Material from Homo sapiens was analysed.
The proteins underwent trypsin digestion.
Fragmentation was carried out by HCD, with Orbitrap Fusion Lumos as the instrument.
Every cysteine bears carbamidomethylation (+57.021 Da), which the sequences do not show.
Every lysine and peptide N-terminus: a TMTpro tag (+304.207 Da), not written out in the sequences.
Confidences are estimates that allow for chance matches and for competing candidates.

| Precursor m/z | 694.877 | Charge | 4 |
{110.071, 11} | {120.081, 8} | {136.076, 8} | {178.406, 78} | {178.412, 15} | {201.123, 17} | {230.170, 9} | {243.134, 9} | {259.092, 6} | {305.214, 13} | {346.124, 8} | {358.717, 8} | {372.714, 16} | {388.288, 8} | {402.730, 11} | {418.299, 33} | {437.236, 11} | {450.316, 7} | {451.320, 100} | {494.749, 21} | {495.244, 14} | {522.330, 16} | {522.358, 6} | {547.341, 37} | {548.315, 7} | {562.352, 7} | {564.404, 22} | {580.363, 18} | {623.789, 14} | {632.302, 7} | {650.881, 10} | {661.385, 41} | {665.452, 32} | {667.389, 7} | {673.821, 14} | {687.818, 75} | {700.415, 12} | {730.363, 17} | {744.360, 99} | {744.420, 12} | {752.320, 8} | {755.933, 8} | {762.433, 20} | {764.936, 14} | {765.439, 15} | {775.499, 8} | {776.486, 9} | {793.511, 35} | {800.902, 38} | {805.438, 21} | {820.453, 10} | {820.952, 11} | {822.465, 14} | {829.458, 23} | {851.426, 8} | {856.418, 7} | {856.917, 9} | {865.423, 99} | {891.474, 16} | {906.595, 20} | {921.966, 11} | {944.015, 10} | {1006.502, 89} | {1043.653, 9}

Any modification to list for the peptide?
No modification to report.

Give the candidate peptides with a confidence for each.
LENTEDIEEVEQHIQTIK (confidence 99%)

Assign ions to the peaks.
y(1) at 451.320 | y(2) at 564.404 | y(3) at 665.452 | y(4) at 793.511 | y(5) at 906.595 | y(6) at 1043.653 | y(6)++ at 522.330 | y(8)++ at 650.881 | y(9)++ at 700.415 | y(10)++ at 764.936 | y(11)++ at 829.458 | b(1) at 418.299 | b(2) at 547.341 | b(3) at 661.385 | b(4) at 762.433 | b(5) at 891.474 | b(6) at 1006.502 | y(4)-H2O at 775.499 | y(4)-NH3 at 776.486 | y(10)-H2O++ at 755.933 | y(11)-H2O++ at 820.453 | y(11)-NH3++ at 820.952 | b(4)-H2O at 744.420 | IE internal at 243.134 | EE internal at 259.092 | TED internal at 346.124 | immonium H at 110.071 | cleaved tag at 305.214 | y(10)++ iso1 at 765.439

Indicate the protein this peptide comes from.
Lysosomal cobalamin transport escort protein LMBD1 (LMBRD1, Q9NUN5), residues 235 to 252.

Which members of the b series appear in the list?
b1, b2, b3, b4, b5 and b6.

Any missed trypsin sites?
Zero.

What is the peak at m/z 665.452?
For m/z 665.452, the assignment is y(3): the last 3 residues (TIK), charge 1+.